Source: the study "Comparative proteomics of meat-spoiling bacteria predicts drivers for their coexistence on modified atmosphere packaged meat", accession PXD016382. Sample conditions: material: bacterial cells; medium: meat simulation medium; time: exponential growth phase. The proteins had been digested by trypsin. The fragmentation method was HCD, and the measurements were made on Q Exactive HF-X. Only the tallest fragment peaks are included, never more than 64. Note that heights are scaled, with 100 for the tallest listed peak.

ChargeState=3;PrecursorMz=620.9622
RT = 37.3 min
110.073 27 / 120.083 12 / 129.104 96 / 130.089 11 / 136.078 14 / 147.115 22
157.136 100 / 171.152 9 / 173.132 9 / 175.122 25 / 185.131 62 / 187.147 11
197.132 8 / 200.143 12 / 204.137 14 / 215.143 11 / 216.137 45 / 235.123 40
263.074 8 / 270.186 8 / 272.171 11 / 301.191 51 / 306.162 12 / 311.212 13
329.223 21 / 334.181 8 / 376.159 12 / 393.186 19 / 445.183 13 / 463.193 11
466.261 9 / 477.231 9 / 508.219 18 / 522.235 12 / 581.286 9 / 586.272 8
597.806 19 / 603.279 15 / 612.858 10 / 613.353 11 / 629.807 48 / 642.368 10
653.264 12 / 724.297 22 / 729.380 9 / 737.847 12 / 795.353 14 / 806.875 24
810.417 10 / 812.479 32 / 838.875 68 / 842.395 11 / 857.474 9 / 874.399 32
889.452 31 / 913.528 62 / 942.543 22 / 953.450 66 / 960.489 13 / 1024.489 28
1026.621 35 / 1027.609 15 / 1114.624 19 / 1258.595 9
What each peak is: 110.07 is Imm-H; 136.08 is Imm-Y; 157.14 is a2+; 175.12 is y1+; 185.13 is b2+; 306.16 is internal PHA; 477.23 is y7++; 581.29 is y9++; 597.81 is y10-CH4SO++; 603.28 is b6+; 629.81 is y10++; 737.85 is y12++; 795.35 is y13++; 806.88 is y14-CH4SO++; 838.88 is y14++; 842.40 is y15-CH4SO++; 874.40 is y15++; 889.45 is y7-CH4SO+; 953.45 is y7+; 960.49 is y8-CH4SO+; 1024.49 is y8+; 1258.60 is y10+
Assignment: LASDSEPHAPELYM[+15.9949]ER
How sure: 99%
Alternative assignments: none in contention
Modified residues: oxidation on M14
Calculated monoisotopic mass: 1859.8360 Da
Mass error: +15.5 ppm
Cleavages seen: 9 of 15
Species: Carnobacterium divergens
Neutral mass: 1859.865 Da